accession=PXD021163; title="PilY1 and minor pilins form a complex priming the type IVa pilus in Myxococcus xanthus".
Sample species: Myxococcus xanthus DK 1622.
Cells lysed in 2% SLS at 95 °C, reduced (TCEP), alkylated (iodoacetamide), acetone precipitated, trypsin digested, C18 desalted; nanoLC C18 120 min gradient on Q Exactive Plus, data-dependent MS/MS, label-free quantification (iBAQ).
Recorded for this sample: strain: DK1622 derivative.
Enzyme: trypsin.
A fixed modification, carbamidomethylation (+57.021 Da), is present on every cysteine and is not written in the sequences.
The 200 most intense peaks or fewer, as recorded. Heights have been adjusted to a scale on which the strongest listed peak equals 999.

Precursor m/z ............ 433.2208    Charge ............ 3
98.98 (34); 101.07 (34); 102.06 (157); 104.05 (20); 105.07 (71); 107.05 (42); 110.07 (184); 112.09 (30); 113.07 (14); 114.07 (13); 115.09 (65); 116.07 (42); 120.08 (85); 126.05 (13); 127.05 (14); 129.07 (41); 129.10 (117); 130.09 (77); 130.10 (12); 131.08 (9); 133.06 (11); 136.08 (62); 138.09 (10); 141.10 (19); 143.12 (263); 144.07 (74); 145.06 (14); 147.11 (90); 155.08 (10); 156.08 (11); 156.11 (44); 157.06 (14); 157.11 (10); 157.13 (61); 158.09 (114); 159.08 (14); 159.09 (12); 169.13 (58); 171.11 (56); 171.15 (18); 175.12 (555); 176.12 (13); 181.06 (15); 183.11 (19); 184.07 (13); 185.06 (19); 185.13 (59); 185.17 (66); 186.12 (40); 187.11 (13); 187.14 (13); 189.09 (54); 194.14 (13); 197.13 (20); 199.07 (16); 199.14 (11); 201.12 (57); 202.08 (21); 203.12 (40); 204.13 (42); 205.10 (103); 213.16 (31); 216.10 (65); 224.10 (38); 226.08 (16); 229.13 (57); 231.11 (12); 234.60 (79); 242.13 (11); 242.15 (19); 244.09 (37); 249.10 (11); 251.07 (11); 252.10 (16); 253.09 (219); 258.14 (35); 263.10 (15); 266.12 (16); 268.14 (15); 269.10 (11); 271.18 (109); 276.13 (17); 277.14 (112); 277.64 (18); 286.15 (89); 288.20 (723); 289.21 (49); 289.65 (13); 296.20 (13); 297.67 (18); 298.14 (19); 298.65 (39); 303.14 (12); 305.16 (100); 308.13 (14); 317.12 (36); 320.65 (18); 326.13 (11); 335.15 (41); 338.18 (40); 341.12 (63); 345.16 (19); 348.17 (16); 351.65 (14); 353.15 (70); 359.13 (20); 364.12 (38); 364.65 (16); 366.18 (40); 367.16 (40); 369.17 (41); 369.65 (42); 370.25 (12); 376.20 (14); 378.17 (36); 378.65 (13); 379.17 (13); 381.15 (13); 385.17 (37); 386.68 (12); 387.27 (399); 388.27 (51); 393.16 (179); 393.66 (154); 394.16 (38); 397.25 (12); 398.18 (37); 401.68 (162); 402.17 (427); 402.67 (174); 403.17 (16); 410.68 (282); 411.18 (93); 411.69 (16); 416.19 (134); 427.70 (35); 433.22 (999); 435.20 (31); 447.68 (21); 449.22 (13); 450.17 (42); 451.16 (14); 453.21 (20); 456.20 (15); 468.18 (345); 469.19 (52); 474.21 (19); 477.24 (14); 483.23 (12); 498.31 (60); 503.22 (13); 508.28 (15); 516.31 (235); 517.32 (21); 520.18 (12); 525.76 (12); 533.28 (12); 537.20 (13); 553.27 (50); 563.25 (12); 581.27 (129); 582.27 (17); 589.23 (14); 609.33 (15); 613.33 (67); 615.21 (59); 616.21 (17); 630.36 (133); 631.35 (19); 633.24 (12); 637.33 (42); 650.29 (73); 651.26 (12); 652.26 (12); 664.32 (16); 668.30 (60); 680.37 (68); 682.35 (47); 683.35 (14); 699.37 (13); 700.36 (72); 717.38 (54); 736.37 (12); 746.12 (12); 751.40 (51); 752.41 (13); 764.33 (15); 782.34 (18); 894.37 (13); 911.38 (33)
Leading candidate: SQHDISNEVIR
Reliability: 99%
Mods: none
Elemental formula: C53H88N18O20
Theoretical neutral mass: 1296.6422 Da
Explained intensity: 51%
Bonds covered: 9 of 10
Protein match: Outer membrane protein, OmpH family (MXAN_4727, Q1D384)
Observed mass: 1296.641 Da
Annotated peaks: 101.07 immonium Q, 102.06 immonium E, 110.07 immonium H, 112.09 immonium R-NH3, 157.11 y1-H2O, 158.09 y1-NH3, 175.12 y1, 176.12 y1 isotope, 183.11 IS-H2O internal, 184.07 SN-H2O internal, 185.17 VI-CO internal, 194.14 y3++, 199.07 b2-NH3, 201.12 IS internal, 202.08 SN internal, 213.16 VI internal, 216.10 b2, 226.08 b4-NH3++, 234.60 b4++, 244.09 NE internal, 253.09 HD internal, 266.12 QH internal, 271.18 y2-NH3, 288.20 y2, 289.21 y2 isotope, 335.15 b3-H2O, 353.15 b3, 366.18 HDI internal, 370.25 y3-NH3, 381.15 QHD internal, 387.27 y3, 388.27 y3 isotope, 433.22 prec+++, 447.68 b8-NH3++, 450.17 b4-H2O, 451.16 b4-NH3, 453.21 HDIS internal, 456.20 b8++, 468.18 b4, 469.19 b4 isotope, 498.31 y4-H2O, 516.31 y4, 517.32 y4 isotope, 553.27 b10-H2O++, 563.25 b5-H2O, 581.27 b5, 613.33 y5-NH3, 630.36 y5, 650.29 b6-H2O, 668.30 b6, 699.37 y6-H2O, 700.36 y6-NH3, 717.38 y6, 764.33 b7-H2O, 782.34 b7, 894.37 b8-NH3, 911.38 b8